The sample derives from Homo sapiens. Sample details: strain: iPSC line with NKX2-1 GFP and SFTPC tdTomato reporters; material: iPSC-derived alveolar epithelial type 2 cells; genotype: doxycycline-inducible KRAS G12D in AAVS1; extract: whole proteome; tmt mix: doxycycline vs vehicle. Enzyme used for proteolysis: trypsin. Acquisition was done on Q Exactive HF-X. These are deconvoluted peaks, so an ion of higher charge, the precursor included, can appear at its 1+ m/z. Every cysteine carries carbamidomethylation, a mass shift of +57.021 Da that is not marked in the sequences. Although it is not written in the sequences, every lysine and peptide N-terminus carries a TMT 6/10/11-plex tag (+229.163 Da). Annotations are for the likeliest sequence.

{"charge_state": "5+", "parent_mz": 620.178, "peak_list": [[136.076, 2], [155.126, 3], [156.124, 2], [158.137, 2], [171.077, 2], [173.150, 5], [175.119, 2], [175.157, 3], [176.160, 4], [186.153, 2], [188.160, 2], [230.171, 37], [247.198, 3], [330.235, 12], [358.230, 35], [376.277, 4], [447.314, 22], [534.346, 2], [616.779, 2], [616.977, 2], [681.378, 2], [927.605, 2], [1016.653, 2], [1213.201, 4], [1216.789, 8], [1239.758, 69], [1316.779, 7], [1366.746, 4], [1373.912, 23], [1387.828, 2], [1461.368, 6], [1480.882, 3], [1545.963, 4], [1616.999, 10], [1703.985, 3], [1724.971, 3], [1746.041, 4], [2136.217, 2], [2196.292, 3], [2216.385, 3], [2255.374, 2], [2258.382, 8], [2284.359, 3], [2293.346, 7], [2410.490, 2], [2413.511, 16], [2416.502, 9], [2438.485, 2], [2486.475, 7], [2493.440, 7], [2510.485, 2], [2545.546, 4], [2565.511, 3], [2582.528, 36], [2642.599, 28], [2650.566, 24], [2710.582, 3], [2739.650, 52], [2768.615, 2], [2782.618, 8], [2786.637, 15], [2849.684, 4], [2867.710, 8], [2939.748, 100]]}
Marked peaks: y_1+ 376.277, y_2+ 447.314, y_5+ 1016.653, y_6+ 1373.912, y_8+ 1545.963, y_9+ 1616.999, y_10+ 1746.041, y_12+ 2216.385, y_14+ 2416.502, y_15+ 2545.546, y_16+ 2642.599, y_17+ 2739.650, b_1+ 358.230, b_4+ 681.378, b_9+ 1480.882, b_14+ 2438.485, b_16+ 2650.566, b_16-H2O++ 1316.779, a_1+ 330.235, a_14+ 2410.490, precursor-NH3^5 616.779, internal DKKP 927.605, whole tag 230.171, precursor-NH3^5 iso1 616.977
Match: QPPESLKLEAGDKKPDAK (0.99)
PTMs: only the fixed ones
Explained intensity: 45%
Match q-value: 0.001
Organism: Homo sapiens
Residues the ladder does not order: S5-L6, K7-L8, G11-D12, P15-D16